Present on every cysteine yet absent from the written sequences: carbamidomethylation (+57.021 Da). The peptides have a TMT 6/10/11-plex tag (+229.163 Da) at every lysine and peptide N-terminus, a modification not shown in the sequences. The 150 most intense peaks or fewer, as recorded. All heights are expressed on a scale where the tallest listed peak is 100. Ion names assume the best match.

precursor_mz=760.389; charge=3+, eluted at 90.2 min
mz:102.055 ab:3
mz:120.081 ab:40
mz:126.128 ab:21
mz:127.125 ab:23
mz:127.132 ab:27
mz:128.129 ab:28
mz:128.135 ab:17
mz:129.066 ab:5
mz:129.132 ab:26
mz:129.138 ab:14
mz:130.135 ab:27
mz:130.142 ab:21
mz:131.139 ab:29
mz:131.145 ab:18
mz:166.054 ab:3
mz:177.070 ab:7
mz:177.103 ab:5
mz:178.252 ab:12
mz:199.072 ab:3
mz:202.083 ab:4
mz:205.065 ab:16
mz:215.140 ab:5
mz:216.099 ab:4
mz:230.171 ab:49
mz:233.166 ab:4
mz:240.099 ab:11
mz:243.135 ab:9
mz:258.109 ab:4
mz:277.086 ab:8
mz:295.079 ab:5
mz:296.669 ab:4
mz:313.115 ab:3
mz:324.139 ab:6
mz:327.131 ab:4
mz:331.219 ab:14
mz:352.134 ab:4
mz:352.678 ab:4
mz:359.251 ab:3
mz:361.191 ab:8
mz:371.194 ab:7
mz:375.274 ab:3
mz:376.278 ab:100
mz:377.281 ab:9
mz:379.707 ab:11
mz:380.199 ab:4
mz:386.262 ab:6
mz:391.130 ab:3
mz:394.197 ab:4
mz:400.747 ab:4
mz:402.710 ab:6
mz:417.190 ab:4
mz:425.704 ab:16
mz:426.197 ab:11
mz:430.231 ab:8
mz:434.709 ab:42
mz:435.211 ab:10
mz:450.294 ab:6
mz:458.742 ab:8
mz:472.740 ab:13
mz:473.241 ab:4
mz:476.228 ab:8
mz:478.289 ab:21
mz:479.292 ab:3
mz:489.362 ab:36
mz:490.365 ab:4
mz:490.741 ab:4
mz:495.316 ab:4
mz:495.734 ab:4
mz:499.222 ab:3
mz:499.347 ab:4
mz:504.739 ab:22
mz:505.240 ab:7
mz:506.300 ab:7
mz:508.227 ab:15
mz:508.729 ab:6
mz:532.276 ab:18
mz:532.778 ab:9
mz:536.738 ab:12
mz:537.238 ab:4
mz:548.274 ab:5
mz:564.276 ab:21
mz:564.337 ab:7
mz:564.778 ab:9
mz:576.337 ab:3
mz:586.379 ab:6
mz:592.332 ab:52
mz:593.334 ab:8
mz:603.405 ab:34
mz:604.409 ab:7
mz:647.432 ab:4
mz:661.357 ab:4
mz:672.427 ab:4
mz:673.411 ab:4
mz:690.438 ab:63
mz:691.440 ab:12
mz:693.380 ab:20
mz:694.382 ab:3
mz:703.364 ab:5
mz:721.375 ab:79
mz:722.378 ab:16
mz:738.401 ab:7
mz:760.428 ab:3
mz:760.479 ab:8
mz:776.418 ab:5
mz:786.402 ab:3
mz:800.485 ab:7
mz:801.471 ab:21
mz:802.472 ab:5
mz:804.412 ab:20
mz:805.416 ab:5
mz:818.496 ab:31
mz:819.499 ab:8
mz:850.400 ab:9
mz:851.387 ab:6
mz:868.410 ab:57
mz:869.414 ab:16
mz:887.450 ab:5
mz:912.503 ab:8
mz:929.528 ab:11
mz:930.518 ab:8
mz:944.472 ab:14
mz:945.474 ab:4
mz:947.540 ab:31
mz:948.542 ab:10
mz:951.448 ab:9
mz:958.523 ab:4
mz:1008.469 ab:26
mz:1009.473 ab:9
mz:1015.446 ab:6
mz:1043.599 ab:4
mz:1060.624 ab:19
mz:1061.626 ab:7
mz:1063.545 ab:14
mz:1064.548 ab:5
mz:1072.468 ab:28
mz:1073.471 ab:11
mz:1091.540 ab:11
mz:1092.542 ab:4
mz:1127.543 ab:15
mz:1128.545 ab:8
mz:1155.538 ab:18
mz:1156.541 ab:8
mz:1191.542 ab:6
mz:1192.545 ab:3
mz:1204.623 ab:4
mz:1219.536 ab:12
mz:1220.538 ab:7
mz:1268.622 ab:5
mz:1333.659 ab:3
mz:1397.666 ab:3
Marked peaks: y1 at 376.278, y2 at 489.362, y3 at 603.405, y4 at 690.438, y5 at 818.496, y6 at 947.540, y7 at 1060.624, b1 at 331.219, b2 at 478.289, b3 at 592.332, b4 at 721.375, b5 at 868.410, b6 at 1015.446, b7 at 1072.468, b8 at 1219.536, y1-NH3 at 359.251, y3-NH3 at 586.379, y4-H2O at 672.427, y4-NH3 at 673.411, y5-H2O at 800.485, y5-NH3 at 801.471, y5-H2O^2 at 400.747, y6-H2O at 929.528, y6-NH3 at 930.518, y7-NH3 at 1043.599, b4-H2O at 703.364, b5-CH4SO at 804.412, b5-H2O at 850.400, b5-NH3 at 851.387, b6-CH4SO at 951.448, b7-CH4SO at 1008.469, b8-CH4SO at 1155.538, b9-CH4SO at 1268.622, b10-CH4SO at 1397.666, a2 at 450.294, a3 at 564.337, a4 at 693.380, a8 at 1191.542, internal M[+15.9949]G-CO at 177.070, internal SN at 202.083, internal M[+15.9949]G at 205.065, internal LE-CO at 215.140, internal QS at 216.099, internal EQ-H2O at 240.099, internal LE at 243.135, internal EQ at 258.109, internal EM[+15.9949] at 277.086, internal M[+15.9949]M[+15.9949] at 295.079, internal M[+15.9949]GF at 352.134, internal LEQ at 371.194, internal NEM[+15.9949] at 391.130, Imm-E at 102.055, Imm-F at 120.081, tag ion at 230.171, tag reporter at 126.128, tag reporter at 127.125, tag reporter at 127.132, tag reporter at 128.129, tag reporter at 128.135, tag reporter at 129.132, tag reporter at 129.138, tag reporter at 130.135, tag reporter at 130.142, tag reporter at 131.139, tag reporter at 131.145, y1 M+1 at 377.281, b2 M+1 at 479.292, y2 M+1 at 490.365, b3 M+1 at 593.334, y3 M+1 at 604.409, y4 M+1 at 691.440, a4 M+1 at 694.382, b4 M+1 at 722.378, y5-NH3 M+1 at 802.472, b5-CH4SO M+1 at 805.416, y5 M+1 at 819.499, b5 M+1 at 869.414, y6 M+1 at 948.542, b7-CH4SO M+1 at 1009.473, y7 M+1 at 1061.626, b7 M+1 at 1073.471, b8-CH4SO M+1 at 1156.541, a8 M+1 at 1192.545, b8 M+1 at 1220.538
First choice: TFNEM[+15.9949]M[+15.9949]GFLEQSNIK
Match confidence: 99%
Not ruled out: none
PTMs: oxidation on M5 and oxidation on M6; Formula: C94[13C]8H161N21[15N]2O31S2; Theoretical neutral mass: 2278.1379 Da; Species: Desulfitobacterium hafniense; Stretches of unproven order: none

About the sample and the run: This sample is of Desulfitobacterium hafniense DCB-2 origin. Sample conditions: strain: DCB-2; material: cells; extract: OFF-Gel peptide fraction; fraction: 02. The proteins had been digested by trypsin. Fragment spectra were generated by HCD and measured on Orbitrap Fusion Lumos.